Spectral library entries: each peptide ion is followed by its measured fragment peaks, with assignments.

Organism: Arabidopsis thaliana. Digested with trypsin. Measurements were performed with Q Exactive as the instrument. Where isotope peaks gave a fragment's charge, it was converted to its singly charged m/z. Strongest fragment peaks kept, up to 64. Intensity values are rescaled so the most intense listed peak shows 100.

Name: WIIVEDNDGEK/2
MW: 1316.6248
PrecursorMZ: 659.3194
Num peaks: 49
120.0802 2
129.1017 2 y1-H2O
130.0647 2
132.0806 2
136.0750 9
147.1123 4 y1
147.5851 3
147.8189 2
150.9101 2
154.4711 2
159.0912 7 Imm-W
168.3057 2
170.0594 5
170.5997 2
173.1281 6
177.6334 2
185.1643 5
186.7355 2
198.1270 2
200.1425 4
201.1221 4
211.7017 2
227.1532 4
241.8765 4
244.1650 5
251.1020 3
255.1485 20
257.9435 2
272.1748 98 a2
279.0967 7
300.1693 26 b2
307.5797 3
310.1461 2
311.3460 2
312.6429 3
333.1750 7 y3
369.9472 3
413.2538 3 b3
439.7372 4
439.7665 8
525.9836 3
562.2446 5 y5
600.2170 3
762.4127 5
795.4039 4
806.3131 22 y7
905.3832 38 y8
1018.4645 100 y9
1131.5468 8 y10
Probability correct: 0.99

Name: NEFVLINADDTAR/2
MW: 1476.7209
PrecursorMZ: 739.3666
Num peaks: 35
120.0802 5 Imm-F
126.5890 5
137.4912 6
142.9053 5
144.7335 5
147.1122 6
147.6650 7
148.4274 5
177.3641 6
186.5196 6
199.5926 6
207.7180 6
216.0966 9 a2
244.0918 53 b2
251.7315 6
266.3549 6
306.5844 7
346.1396 7
355.9626 7
384.5578 8
391.1602 87 b3
438.8708 8
440.0808 21
458.8980 9
462.2327 11 y4
490.2284 41 b4
658.9814 13
762.3346 53 y7
764.0768 9
875.4198 77 y8
945.4621 10
988.5016 100 y9
1087.5769 20 y10
1228.4709 10
1235.6354 16
Probability correct: 0.85